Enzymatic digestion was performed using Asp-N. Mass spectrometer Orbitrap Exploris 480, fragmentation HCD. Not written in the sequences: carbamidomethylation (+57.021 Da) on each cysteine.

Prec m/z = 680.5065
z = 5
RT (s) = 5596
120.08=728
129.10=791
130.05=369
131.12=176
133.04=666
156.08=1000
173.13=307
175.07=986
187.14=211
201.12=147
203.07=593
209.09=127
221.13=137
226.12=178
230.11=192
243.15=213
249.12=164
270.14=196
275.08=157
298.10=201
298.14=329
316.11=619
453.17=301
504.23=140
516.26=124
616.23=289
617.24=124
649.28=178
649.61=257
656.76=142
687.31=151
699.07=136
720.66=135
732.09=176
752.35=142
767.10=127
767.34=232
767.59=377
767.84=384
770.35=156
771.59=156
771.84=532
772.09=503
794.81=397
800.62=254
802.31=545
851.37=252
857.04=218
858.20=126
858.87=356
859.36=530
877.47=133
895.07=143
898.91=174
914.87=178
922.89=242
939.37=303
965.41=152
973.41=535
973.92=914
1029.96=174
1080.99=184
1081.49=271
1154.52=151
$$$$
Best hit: DSLCNKLCTFTITQKEFMNQHWYHCH
Est. probability: 0.99
Theoretical neutral mass: 3397.4889 Da
Explained intensity: 61%
Backbone bonds with an ion: 14 of 25
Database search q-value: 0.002
Neutral mass: 3397.496 Da
Cleavage: one end was not made by the enzyme
Interpreted peaks:
mz,ion
120.08,imm(F)
133.04,imm(C(cam))
156.08,y1
173.13,int SL-CO
175.07,a2
201.12,int SL
203.07,b2
221.13,int TF-CO
230.11,int TQ
243.15,int NK
249.12,int TF
275.08,int CN
298.10,y2-H2O
298.14,b3-H2O
316.11,y2
453.17,y3
516.26,int LCNK
616.23,y4
649.28,y14(3+)
649.61,y14(3+) iso1
656.76,y9(2+)
720.66,y16(3+)
794.81,y11(2+)
802.31,y5
858.87,y12(2+)
859.36,y12(2+) iso1
922.89,y13(2+)
939.37,y6
973.41,y14(2+)
973.92,y14(2+) iso1
1029.96,y15(2+)